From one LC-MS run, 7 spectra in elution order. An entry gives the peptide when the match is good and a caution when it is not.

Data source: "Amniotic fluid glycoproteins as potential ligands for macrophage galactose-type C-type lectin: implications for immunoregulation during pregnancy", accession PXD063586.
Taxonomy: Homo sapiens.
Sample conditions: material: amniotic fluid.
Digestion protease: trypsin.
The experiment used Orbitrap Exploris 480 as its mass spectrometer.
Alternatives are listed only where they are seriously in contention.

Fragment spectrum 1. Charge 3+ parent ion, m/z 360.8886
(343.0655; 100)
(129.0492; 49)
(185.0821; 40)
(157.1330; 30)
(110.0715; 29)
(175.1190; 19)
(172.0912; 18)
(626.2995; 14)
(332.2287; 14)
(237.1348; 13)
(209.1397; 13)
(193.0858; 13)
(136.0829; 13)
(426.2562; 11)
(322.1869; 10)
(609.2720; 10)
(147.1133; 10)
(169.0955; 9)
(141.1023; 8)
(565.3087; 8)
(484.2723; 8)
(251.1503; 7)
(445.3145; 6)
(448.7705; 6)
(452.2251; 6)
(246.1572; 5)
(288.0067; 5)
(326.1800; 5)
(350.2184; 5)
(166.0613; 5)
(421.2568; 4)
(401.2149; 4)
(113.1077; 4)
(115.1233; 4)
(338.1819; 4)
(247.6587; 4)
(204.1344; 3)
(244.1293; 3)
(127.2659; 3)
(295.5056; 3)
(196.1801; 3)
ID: ALHVTNIK[Carbamidomethyl]K
Certainty: favoured
Runners-up: none in contention
What each peak is: 157.1330 a2, 110.0715 imm(H), 332.2287 y2, 322.1869 b3, 147.1133 y1, 445.3145 y3, 448.7705 y7(2+), 452.2251 int. HVTN, 350.2184 int. LHV, 421.2568 b4, 338.1819 int. HVT

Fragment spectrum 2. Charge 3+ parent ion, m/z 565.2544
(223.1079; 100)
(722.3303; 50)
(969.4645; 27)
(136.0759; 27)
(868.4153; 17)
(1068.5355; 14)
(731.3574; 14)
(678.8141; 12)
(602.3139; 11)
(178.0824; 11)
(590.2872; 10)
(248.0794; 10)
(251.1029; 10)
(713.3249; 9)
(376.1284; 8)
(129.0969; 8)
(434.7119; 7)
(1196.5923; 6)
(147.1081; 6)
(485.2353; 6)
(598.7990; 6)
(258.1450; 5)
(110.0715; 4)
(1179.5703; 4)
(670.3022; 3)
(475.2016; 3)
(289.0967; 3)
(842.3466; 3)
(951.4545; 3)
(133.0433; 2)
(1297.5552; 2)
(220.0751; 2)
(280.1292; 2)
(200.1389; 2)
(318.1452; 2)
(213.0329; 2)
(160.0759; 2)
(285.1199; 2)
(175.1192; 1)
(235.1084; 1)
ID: SYSC[Carbamidomethyl]QVTHEGSTVE[Dehydrated]K
Certainty: outside chance
Runners-up: SYSC[Carbamidomethyl]QVTHEGS[Dehydrated]TVEK (outside chance); SYSC[Carbamidomethyl]QVTHEGST[Dehydrated]VEK (outside chance)
Positional isomers that this scan does not fully resolve.
What each peak is, taking the likeliest candidate: 223.1079 a2, 722.3303 y13(2+), 969.4645 y9, 136.0759 imm(Y), 868.4153 y8, 1068.5355 y10, 731.3574 y7, 678.8141 y12(2+), 602.3139 y6, 590.2872 y11-NH3(2+), 251.1029 b2, 713.3249 y13-H2O(2+), 376.1284 int. SC[Carbamidomethyl]Q, 434.7119 y8(2+), 1196.5923 y11, 485.2353 y9(2+), 598.7990 y11(2+), 258.1450 y2, 110.0715 imm(H), 1179.5703 y11-NH3, 670.3022 y12-NH3(2+), 289.0967 int. C[Carbamidomethyl]Q, 951.4545 y9-H2O, 133.0433 imm(C(cam))

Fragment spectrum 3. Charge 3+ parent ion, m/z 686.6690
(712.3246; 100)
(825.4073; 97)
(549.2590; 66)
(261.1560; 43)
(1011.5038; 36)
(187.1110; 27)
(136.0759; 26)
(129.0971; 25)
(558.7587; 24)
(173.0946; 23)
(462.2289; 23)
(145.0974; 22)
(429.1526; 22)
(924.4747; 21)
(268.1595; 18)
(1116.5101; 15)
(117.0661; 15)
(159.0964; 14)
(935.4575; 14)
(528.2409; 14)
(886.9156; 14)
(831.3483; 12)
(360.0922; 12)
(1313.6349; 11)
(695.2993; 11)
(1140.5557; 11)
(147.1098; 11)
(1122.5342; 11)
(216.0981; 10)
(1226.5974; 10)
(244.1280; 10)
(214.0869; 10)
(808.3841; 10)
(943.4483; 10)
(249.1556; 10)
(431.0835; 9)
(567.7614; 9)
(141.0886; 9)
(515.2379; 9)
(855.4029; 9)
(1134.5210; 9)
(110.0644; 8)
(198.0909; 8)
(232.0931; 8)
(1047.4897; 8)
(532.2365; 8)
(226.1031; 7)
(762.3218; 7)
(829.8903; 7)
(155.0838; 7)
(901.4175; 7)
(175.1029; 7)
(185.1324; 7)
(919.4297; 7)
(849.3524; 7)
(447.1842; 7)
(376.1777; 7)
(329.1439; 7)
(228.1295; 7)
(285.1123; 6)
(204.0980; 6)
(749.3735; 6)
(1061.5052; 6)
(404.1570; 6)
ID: ATINC[Carbamidomethyl]K[Carbamidomethyl]SSQSVLYSSNNK
Certainty: probable
Runners-up: none in contention
Error: +0.2 ppm
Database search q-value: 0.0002
Species: Homo sapiens
What each peak is: 712.3246 y6, 825.4073 y7, 549.2590 y5, 261.1560 y2, 1011.5038 y9, 136.0759 imm(Y), 558.7587 b10-H2O(2+), 173.0946 b2, 462.2289 y4, 145.0974 a2, 924.4747 y8, 1116.5101 b10-H2O, 886.9156 y15(2+), 1313.6349 y12, 695.2993 y6-NH3, 1122.5342 y10-NH3, 216.0981 int. SQ, 1226.5974 y11, 244.1280 y2-NH3, 808.3841 y7-NH3, 943.4483 y16(2+), 567.7614 b10(2+), 515.2379 b9-H2O(2+), 1134.5210 b10, 1047.4897 b9, 532.2365 y5-NH3, 829.8903 y14(2+), 155.0838 b2-H2O, 901.4175 b8-H2O, 919.4297 b8

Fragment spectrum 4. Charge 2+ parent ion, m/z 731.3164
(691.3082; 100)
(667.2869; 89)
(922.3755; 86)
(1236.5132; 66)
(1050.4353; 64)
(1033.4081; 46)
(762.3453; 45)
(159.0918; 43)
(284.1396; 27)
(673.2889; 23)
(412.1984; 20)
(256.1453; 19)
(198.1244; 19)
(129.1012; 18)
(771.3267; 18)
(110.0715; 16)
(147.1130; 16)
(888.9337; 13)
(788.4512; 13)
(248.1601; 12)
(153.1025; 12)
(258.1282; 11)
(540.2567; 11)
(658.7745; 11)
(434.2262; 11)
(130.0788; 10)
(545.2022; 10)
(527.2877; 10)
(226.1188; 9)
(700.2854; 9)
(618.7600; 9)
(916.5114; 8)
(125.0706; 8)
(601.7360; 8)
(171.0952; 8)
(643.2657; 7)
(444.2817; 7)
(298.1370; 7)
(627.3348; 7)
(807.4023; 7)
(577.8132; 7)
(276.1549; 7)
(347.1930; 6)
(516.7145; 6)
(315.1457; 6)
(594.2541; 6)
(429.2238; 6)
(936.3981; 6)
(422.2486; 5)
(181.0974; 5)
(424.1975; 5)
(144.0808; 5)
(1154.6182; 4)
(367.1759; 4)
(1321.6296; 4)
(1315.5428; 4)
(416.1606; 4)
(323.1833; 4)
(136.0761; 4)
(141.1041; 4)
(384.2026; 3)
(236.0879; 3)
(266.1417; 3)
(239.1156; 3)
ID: GAPWQC[Carbamidomethyl]APC[Carbamidomethyl]SAEK
Certainty: secure
Runners-up: none in contention
Error: +0.4 ppm
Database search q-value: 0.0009
Species: Homo sapiens
Cleavage: one end was not made by the enzyme
What each peak is: 691.3082 y6, 667.2869 y11(2+), 922.3755 y8, 1236.5132 y10, 1050.4353 y9, 1033.4081 y9-NH3, 762.3453 y7, 159.0918 imm(W), 284.1396 int. PW, 412.1984 b4, 256.1453 int. PW-CO, 198.1244 a3, 129.1012 y1-H2O, 771.3267 b7, 147.1130 y1, 540.2567 b5, 658.7745 y11-NH3(2+), 434.2262 y4, 545.2022 int. PC[Carbamidomethyl]SAE, 226.1188 b3, 700.2854 b6, 618.7600 y10(2+), 643.2657 int. PWQC[Carbamidomethyl]A, 276.1549 y2, 347.1930 y3, 516.7145 y9-H2O(2+), 315.1457 int. WQ, 594.2541 y5, 416.1606 int. APC[Carbamidomethyl]S, 384.2026 a4

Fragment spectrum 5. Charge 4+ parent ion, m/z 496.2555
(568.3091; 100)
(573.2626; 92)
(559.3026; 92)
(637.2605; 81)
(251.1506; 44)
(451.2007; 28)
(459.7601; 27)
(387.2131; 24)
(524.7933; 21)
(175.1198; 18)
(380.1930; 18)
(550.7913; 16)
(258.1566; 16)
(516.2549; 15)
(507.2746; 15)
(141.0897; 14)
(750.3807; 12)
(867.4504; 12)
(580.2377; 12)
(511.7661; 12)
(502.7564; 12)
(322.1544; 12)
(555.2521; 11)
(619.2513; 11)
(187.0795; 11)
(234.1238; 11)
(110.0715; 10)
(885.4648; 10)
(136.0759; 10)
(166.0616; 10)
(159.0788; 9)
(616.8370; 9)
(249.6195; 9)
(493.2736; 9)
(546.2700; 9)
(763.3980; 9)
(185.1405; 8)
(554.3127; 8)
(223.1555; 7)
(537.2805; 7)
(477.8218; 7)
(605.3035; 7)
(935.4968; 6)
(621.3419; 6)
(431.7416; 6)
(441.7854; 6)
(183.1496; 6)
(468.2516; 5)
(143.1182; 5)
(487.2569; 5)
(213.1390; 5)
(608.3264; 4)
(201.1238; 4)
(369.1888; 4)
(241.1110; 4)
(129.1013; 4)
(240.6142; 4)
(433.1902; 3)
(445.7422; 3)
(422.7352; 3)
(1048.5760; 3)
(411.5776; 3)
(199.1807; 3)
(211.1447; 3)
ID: LHELQEK[Carbamidomethyl]LSPLGEEM[Oxidation]R
Certainty: favoured
Runners-up: none in contention
What each peak is: 568.3091 b9(2+), 573.2626 y5-CH4SO, 559.3026 b9-H2O(2+), 637.2605 y5, 251.1506 b2, 451.2007 y3, 524.7933 b8(2+), 175.1198 y1, 380.1930 b3, 258.1566 y2-CH4SO, 750.3807 b6, 580.2377 y4, 322.1544 y2, 619.2513 y5-H2O, 110.0715 imm(H), 616.8370 b10(2+), 493.2736 b4, 223.1555 a2, 935.4968 b7, 621.3419 b5, 183.1496 int. PL-CO, 468.2516 b7(2+), 608.3264 b10-NH3(2+), 201.1238 int. LS, 433.1902 y3-H2O, 1048.5760 b8, 211.1447 int. PL

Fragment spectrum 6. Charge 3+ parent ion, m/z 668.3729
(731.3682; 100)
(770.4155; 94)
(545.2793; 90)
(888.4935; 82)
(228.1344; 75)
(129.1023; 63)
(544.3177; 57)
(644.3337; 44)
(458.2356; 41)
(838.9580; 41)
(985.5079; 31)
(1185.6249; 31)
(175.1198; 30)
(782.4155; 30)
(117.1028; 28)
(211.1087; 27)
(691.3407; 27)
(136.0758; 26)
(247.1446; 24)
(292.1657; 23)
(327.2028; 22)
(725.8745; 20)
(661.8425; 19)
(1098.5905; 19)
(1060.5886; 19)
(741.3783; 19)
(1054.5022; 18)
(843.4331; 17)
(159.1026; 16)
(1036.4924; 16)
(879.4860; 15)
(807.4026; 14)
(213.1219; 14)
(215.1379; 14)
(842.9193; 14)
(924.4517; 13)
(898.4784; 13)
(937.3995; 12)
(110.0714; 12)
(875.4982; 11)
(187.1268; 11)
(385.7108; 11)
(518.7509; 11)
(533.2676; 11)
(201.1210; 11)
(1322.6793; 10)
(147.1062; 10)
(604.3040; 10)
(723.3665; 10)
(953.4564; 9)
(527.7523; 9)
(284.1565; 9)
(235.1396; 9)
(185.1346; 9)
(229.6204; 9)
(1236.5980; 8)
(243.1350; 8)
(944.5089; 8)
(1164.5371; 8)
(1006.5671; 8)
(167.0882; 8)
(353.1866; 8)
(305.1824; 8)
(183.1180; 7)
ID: VQVLLGAHSLSQPEPSK[Carbamidomethyl]R
Certainty: favoured
Runners-up: none in contention
What each peak is: 770.4155 y6, 888.4935 y16(2+), 228.1344 b2, 544.3177 y4, 838.9580 y15(2+), 985.5079 y8, 1185.6249 y10, 175.1198 y1, 782.4155 y14(2+), 211.1087 b2-NH3, 327.2028 b3, 725.8745 y13(2+), 661.8425 y11(2+), 1098.5905 y9, 879.4860 y16-H2O(2+), 898.4784 y7, 110.0714 imm(H), 385.7108 y6(2+), 1322.6793 y11

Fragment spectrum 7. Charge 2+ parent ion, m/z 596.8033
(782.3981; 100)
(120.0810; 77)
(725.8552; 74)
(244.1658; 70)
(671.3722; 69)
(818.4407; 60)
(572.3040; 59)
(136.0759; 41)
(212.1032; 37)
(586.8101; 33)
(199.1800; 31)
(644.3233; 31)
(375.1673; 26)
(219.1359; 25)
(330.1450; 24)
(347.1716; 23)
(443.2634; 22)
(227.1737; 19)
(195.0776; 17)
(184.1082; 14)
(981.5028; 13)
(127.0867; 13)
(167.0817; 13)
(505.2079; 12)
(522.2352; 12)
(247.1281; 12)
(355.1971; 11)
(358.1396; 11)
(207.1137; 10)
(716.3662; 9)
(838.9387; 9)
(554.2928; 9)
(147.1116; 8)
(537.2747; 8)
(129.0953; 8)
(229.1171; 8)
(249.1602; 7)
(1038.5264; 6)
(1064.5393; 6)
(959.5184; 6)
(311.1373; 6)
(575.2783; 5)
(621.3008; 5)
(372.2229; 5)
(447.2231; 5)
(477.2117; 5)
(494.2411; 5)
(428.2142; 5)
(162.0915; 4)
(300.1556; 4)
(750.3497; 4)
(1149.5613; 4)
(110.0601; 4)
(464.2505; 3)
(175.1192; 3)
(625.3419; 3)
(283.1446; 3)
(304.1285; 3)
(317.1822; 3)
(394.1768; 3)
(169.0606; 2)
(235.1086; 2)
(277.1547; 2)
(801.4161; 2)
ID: [Delta:H(2)C(2)]-QGYFVEAQPK
Certainty: probable
Runners-up: none in contention
Error: -0.3 ppm
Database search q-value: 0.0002
Species: Homo sapiens
What each peak is: 120.0810 imm(F), 244.1658 y2, 671.3722 y6, 818.4407 y7, 572.3040 y5, 136.0759 imm(Y), 212.1032 b2, 375.1673 b3, 347.1716 a3, 443.2634 y4, 195.0776 b2-NH3, 184.1082 a2, 981.5028 y8, 127.0867 a1, 505.2079 b4-NH3, 522.2352 b4, 355.1971 y3-NH3, 358.1396 b3-NH3, 554.2928 y5-H2O, 147.1116 y1, 229.1171 int. VE, 1038.5264 y9, 311.1373 int. YF, 621.3008 b5, 372.2229 y3, 447.2231 int. FVEA, 494.2411 a4, 428.2142 int. VEAQ, 300.1556 int. VEA, 750.3497 b6, 283.1446 int. YF-CO, 801.4161 y7-NH3